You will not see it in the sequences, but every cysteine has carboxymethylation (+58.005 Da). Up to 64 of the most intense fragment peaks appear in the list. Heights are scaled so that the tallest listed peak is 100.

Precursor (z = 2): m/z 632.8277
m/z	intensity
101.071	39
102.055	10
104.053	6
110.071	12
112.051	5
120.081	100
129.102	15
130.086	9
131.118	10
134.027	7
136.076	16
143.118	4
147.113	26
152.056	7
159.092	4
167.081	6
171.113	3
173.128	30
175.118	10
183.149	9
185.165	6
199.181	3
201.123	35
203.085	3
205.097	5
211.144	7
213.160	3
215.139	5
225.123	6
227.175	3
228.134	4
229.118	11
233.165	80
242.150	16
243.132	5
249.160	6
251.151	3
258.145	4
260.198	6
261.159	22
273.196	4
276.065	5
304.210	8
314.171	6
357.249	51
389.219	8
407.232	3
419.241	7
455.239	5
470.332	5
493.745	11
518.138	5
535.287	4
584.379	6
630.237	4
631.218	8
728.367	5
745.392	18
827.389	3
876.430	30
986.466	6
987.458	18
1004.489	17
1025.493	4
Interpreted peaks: immonium Q at 101.071, immonium M at 104.053, immonium F at 120.081, y_1-H2O at 129.102, y_1-NH3 at 130.086, y_1 at 147.113, int(LP-CO) at 183.149, int(LP) at 211.144, int(NL) at 228.134, a_2 at 233.165, int(LQ) at 242.150, y_2 at 260.198, b_2 at 261.159, int(CN) at 276.065, y_3 at 357.249, b_3 at 389.219, y_4 at 470.332, y_5 at 584.379, y_6-NH3 at 728.367, y_6 at 745.392, y_7 at 876.430, y_8 at 1004.489
Peptide: FLQMCNLPIK, 99%
Modifications: only the fixed ones | Share of listed intensity explained: 60% | Bonds covered: 8 of 9 | Protein: Metaxin-2 (MTX2, U3ECU0) | Location: 47-56 | Species: Callithrix jacchus | Neutral mass: 1263.641 Da | Order not shown by the fragments: F1-L2

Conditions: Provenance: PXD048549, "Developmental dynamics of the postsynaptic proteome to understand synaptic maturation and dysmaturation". Organisms in this study: Callithrix jacchus and Mus musculus. Sample details: health: normal; time: adult; extract: postsynaptic density fraction. The sample was digested using trypsin. The instrument in this experiment was Q Exactive HF-X; ions were fragmented by HCD.